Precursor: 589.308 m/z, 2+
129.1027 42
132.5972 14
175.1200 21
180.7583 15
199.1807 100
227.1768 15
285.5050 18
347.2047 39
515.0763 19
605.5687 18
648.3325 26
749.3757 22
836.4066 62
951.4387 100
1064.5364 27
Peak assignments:
175.1200	y1 +R
347.2047	y3 +TA
648.3325	y6 +SVD
749.3757	y7 +T
836.4066	y8 +S
951.4387	y9 +D
1064.5364	y10 +L
227.1768	b2 +IL
199.1807	a2
Proposed peptide: ILDSTSVDTAR (0.99)
PTMs: none
Formula: C48H84N14O20
Bond coverage: 7 of 10
Source protein: Exo-beta-1,3-glucanase, putative (AFUA_3G07520, Q4WWY2)
Protein positions: 224-234
Measured neutral mass: 1176.601 Da
Termini: one end was not made by the enzyme
Residues the ladder does not order: S6-D8, T9-A10

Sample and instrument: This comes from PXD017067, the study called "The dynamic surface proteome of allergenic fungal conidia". The study profiles surface-exposed and secreted proteins of allergenic fungal conidia by trypsin shaving, comparing the Aspergillus fumigatus surface proteome across growth temperatures and germination stages, and extends the comparison to Alternaria alternata, Penicillium rubens and Cladosporium herbarum. Sample conditions: strain: CEA10; material: resting conidia. Proteins were proteolysed with trypsin. Instrument of acquisition: Q Exactive.